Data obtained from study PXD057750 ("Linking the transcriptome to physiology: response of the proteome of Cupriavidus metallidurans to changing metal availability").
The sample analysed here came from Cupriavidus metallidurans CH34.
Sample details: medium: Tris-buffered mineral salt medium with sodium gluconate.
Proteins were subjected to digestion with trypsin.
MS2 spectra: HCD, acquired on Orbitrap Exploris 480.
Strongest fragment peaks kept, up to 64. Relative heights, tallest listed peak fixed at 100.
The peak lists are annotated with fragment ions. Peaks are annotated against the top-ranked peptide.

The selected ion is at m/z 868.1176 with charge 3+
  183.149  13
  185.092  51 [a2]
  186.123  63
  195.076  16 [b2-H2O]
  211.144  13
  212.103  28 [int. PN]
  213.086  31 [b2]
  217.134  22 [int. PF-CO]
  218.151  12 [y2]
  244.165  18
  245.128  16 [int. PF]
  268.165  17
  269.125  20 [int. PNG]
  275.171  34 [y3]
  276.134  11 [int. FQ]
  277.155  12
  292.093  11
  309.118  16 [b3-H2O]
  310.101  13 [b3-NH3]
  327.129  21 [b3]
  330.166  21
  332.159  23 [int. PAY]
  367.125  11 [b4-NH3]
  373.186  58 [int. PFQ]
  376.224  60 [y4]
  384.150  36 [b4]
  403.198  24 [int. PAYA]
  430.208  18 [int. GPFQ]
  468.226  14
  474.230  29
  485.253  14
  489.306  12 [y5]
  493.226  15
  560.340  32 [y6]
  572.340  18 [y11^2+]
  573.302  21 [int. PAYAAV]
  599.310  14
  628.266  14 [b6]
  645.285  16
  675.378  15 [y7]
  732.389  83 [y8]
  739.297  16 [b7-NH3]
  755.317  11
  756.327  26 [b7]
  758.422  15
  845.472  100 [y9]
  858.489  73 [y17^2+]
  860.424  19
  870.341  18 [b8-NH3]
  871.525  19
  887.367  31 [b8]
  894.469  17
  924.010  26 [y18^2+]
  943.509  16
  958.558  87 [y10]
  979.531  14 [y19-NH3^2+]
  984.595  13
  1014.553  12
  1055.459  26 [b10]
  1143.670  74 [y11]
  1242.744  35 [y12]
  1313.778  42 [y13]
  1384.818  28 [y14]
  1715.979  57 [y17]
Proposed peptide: DPNGPFQMPAYAAVK(cam)IIGDAITGAK (good)
Monoisotopic mass: 2601.3261 Da
Matched intensity: 78%
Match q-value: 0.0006
Protein match: Leucine/isoleucine/valine transporter subunit, periplasmic-binding component of ABC superfamily (livK1, Q1LKG9)
Precursor neutral mass: 2601.331 Da